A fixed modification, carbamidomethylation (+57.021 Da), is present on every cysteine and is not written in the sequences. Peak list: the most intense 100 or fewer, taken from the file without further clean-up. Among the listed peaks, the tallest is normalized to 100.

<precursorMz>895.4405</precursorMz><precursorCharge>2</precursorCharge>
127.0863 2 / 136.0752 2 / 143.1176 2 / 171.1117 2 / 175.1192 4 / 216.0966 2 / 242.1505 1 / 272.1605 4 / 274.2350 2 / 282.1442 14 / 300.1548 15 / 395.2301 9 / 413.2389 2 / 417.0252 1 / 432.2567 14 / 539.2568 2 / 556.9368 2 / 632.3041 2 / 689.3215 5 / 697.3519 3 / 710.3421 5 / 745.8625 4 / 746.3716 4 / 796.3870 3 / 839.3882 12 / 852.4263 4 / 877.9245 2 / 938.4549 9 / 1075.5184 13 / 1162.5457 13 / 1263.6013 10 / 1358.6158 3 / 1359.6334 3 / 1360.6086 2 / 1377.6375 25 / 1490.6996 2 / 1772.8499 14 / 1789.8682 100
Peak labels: y1 at 175.1192, y4 at 432.2567, y6 at 710.3421, y7 at 839.3882, y8 at 938.4549, y9 at 1075.5184, y10 at 1162.5457, y11 at 1263.6013, y11++ at 632.3041, y12 at 1377.6375, y12++ at 689.3215, y13++ at 745.8625, y14++ at 796.3870, b3 at 300.1548, b4 at 413.2389, b8 at 852.4263, b12 at 1358.6158, y12-H2O at 1359.6334, y12-NH3 at 1360.6086, b3-H2O at 282.1442, b4-H2O at 395.2301, b7-H2O at 697.3519, a2 at 171.1117, a3 at 272.1605, p at 1789.8682, internal-NT at 216.0966, imm(Y) at 136.0752
Candidate peptides:
1) (+27.99)-GITINTSHVEYDSAVR, 50%
2) GIT(+27.99)INTSHVEYDSAVR, 40%
Same sequence; the site is what is uncertain.
Organism: Pseudomonas aeruginosa
Precursor neutral mass: 1788.866 Da

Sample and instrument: The origin of the sample is Pseudomonas aeruginosa BWHPSA046. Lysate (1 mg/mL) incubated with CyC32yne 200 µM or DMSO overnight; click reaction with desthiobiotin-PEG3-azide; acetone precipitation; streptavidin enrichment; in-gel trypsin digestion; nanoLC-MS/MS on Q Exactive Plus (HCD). Recorded for this sample: strain: PAO1; material: total cell lysate; extract: streptavidin enrichment of desthiobiotin-clicked proteins. Proteolysis: trypsin. The mass spectrometer used for acquisition was Q Exactive Plus. Processing: isotope clusters collapsed and converted to charge 1; other peaks left as measured.